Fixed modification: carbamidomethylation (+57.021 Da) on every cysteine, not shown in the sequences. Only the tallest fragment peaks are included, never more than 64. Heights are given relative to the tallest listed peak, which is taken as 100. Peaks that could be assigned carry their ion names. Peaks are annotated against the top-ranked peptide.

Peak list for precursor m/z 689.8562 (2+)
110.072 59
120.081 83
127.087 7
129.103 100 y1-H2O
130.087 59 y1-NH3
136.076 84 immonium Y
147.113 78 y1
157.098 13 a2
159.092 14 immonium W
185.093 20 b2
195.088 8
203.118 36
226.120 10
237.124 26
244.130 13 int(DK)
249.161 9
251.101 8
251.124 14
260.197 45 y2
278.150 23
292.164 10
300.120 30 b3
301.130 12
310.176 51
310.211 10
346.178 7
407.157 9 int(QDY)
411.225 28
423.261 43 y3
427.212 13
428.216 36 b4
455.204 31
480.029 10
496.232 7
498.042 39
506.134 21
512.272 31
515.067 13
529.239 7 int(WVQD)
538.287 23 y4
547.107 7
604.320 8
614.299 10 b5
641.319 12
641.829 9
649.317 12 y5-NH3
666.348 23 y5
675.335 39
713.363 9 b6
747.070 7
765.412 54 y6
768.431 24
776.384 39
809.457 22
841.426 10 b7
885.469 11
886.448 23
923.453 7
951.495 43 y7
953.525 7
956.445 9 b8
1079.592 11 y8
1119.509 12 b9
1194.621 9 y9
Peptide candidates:
- PSDKWVQDYIK - 0.99
Theoretical neutral mass: 1377.6929 Da; Explained intensity: 50%; Bonds covered: 9 of 10; Source protein: C-C motif chemokine 14 (CCL14, Q16627); Organism: Homo sapiens; Neutral mass: 1377.698 Da; Residues the ladder does not order: P1-S2

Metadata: The sample under study is from Homo sapiens. Note that fragmentation was by HCD.